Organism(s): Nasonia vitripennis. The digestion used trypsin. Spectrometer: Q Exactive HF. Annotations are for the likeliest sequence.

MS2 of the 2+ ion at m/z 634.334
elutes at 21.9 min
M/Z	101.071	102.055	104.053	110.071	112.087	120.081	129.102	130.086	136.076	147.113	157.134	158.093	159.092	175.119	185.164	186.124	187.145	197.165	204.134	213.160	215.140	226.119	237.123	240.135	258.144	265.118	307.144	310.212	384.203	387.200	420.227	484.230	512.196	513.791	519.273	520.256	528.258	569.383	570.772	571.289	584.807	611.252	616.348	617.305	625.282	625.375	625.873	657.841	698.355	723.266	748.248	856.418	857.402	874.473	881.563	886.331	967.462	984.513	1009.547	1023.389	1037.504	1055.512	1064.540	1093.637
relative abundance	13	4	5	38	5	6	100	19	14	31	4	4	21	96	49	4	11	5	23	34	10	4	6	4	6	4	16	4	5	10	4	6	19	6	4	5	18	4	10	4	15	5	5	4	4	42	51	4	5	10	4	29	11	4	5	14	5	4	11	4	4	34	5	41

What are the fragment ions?
147.11 y1 +K | 204.13 y2 +G | 698.36 y6 | 856.42 y8 +GT | 1055.51 y10 +AQ | 528.26 y10++ | 584.81 y11++ +L | 213.16 b2 +VL | 1064.54 b10 | 129.10 y1-H2O | 130.09 y1-NH3 | 186.12 y2-H2O | 967.46 y9-NH3 | 484.23 y9-NH3++ | 1037.50 y10-H2O | 185.16 a2 | 101.07 Q immonium | 102.06 E immonium | 110.07 H immonium

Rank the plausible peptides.
VLAQGTHELDGK - 99%

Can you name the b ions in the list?
b2 and b10.